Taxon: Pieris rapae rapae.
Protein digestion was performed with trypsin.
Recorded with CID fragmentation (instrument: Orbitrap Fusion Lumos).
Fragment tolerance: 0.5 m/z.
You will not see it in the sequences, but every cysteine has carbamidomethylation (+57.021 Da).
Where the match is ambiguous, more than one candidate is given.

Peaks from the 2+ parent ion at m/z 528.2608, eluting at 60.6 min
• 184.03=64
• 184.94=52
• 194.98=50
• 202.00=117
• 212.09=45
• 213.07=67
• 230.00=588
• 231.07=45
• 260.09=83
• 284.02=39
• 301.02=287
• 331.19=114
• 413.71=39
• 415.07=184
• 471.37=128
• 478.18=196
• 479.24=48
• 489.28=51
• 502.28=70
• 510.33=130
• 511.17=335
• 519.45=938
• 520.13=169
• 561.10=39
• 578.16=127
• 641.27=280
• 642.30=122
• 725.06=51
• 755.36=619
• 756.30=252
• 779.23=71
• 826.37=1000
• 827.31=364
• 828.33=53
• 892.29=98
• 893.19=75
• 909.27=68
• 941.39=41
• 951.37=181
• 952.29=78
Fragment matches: a2 = 202.00 | b2-H2O = 212.09 | b2-NH3 = 213.07 | b2 = 230.00 | y2 = 260.09 | b3-NH3 = 284.02 | b3 = 301.02 | y3 = 331.19 | y7(2+) = 413.71 | b4 = 415.07 | y8(2+) = 471.37 | y4 = 478.18 | y4 M+1 = 479.24 | p-H2O(2+) = 519.45 | p-NH3(2+) = 520.13 | b5-NH3 = 561.10 | b5 = 578.16 | y5 = 641.27 | y5 M+1 = 642.30 | b6 = 725.06 | y6 = 755.36 | y6 M+1 = 756.30 | b7-NH3 = 779.23 | y7 = 826.37 | y7 M+1 = 827.31 | b8-NH3 = 892.29 | b8 = 909.27 | y8 = 941.39
Putative peptide: NDANYFALK (very strong, 99%)
PTMs: none; Calculated monoisotopic mass: 1054.5084 Da; Error: -1.2 ppm; Explained intensity: 84%; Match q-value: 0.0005